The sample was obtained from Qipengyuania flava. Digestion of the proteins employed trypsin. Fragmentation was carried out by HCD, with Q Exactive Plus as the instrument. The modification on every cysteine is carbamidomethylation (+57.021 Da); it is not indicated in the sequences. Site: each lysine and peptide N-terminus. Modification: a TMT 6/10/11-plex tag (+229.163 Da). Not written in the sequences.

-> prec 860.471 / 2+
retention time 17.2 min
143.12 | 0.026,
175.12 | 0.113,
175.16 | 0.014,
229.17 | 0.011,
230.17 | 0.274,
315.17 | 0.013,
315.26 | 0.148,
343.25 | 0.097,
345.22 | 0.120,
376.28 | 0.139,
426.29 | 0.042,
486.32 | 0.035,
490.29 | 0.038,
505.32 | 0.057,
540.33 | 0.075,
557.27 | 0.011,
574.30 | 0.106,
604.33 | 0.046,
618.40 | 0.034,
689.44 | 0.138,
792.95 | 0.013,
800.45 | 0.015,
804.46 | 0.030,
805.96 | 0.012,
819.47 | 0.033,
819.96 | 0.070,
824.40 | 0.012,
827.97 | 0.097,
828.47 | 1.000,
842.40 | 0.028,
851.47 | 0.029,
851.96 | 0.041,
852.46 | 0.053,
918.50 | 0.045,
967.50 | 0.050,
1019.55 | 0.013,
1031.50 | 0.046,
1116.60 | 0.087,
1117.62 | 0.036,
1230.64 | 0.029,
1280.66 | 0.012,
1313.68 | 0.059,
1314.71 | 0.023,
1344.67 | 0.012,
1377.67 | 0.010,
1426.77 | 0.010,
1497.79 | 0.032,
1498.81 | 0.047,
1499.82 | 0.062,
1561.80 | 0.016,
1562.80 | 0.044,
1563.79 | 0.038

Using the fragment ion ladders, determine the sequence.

The 2+ precursor at m/z 860.471 corresponds to a neutral mass of 1718.927 Da.

From the C-terminus, the y series, with water plus one proton (19.018) as its origin:
y1 376.28: +357.26 = K(+229.16)
y2 505.32: +129.04 = E
y3 618.40: +113.08 = L/I
y4 689.44: +71.04 = A
y5 804.46: +115.02 = D
y6 918.50: +114.04 = N
y7 1019.55: +101.05 = T
y8 1116.60: +97.05 = P
y9 1230.64: +114.04 = N
y10 1377.67: +147.03 = M(+15.99)
The last y ion falls 342.26 short of MH+, which corresponds to L/I with the terminal +229.16

b ions in order from the N-terminus, measured from a proton (1.007):
b1 343.25: +342.24 = L/I with the terminal +229.16
b2 490.29: +147.04 = M(+15.99)
b3 604.33: +114.04 = N
b? 1031.50: +427.17 = a gap that this step does not resolve
b? 1344.67: +313.17 = a gap that this step does not resolve
Beyond the last b ion, up to the whole peptide (MH+, less water): 357.25 = K(+229.16)

Matched peptide: IM(ox)NPTNDALEK. Calculated mass: 1718.928 Da. Caveat: nothing in these steps tells L from I.

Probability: 0.99
Explained peaks: 376.28 = y_1; 505.32 = y_2; 618.40 = y_3; 689.44 = y_4; 804.46 = y_5; 918.50 = y_6; 1019.55 = y_7; 1116.60 = y_8; 1230.64 = y_9; 1377.67 = y_10; 343.25 = b_1; 490.29 = b_2; 604.33 = b_3; 1031.50 = b_7; 1344.67 = b_10; 1313.68 = y_10-CH4SO; 426.29 = b_2-CH4SO; 540.33 = b_3-CH4SO; 967.50 = b_7-CH4SO; 1280.66 = b_10-CH4SO; 315.26 = a_1; 828.47 = p-CH4SO++; 851.47 = p-H2O++; 851.96 = p-NH3++; 230.17 = intact tag; 852.46 = p-NH3++ isotope